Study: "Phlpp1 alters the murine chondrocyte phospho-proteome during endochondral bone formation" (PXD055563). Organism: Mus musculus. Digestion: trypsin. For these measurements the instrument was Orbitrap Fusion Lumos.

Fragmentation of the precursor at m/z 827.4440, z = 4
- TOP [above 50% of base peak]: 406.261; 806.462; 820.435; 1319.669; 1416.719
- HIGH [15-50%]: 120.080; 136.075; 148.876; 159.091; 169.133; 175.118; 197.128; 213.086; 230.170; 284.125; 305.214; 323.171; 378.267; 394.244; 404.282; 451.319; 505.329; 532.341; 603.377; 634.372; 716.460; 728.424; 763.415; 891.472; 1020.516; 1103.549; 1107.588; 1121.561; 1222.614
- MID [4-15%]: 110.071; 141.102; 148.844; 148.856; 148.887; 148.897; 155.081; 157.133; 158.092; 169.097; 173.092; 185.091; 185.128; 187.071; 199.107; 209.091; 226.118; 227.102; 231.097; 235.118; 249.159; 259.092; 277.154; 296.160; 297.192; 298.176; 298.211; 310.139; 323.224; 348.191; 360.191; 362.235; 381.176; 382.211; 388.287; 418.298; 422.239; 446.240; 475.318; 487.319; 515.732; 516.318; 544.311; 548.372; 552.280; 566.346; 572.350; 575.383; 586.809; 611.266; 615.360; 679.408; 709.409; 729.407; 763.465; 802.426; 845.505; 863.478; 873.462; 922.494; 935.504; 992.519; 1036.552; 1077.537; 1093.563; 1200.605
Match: (tmtpro)-TVEEGAETPVYLALLPPDATEPHGQLVR (0.99)
Mods: a TMTpro tag on the N-terminus
Formula: C142[13C]7H237N35[15N]2O47
Theoretical neutral mass: 3305.7468 Da
Error: +0.0 ppm
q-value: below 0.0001
From protein: Carbonyl reductase [NADPH] 3 (Cbr3, Q8K354)
Species: Mus musculus
Measured neutral mass: 3305.747 Da
Order not shown by the fragments: P9-L15, G24-V27
Assigned peaks: imm. H = 110.071; imm. Y = 136.075; internal-AT-18 = 155.081; internal-LA-28 = 157.133; y(1)-17 = 158.092; internal-PV-28 = 169.133; internal-AT = 173.092; y(1) = 175.118; internal-PD-28 = 185.091; internal-LA = 185.128; internal-EG = 187.071; internal-PV = 197.128; internal-TP = 199.107; internal-EP-18 = 209.091; internal-PD = 213.086; internal-EP = 227.102; internal-ET = 231.097; internal-PH = 235.118; internal-YL-28 = 249.159; internal-EE = 259.092; internal-YL = 277.154; internal-PDA = 284.125; internal-TPV = 298.176; internal-LAL = 298.211; tag ion = 305.214; internal-PPD = 310.139; internal-YLA = 348.191; internal-PVY = 360.191; a(1) = 378.267; internal-PPDA = 381.176; b(1) = 406.261; b(2)-18 = 487.319; b(2) = 505.329; internal-PVYLA = 544.311; y(5) = 572.350; internal-PPDATE = 611.266; b(3) = 634.372; y(6) = 709.409; y(20)^3+ = 729.407; b(4) = 763.415; b(5)-18 = 802.426; y(7) = 806.462; b(5) = 820.435; a(6) = 863.478; b(6)-18 = 873.462; b(6) = 891.472; y(8) = 935.504; a(7) = 992.519; b(7) = 1020.516; y(9) = 1036.552; a(8) = 1093.563; b(8)-18 = 1103.549; y(10) = 1107.588; b(8) = 1121.561; b(9)-18 = 1200.605; y(11) = 1222.614; y(12) = 1319.669; y(13) = 1416.719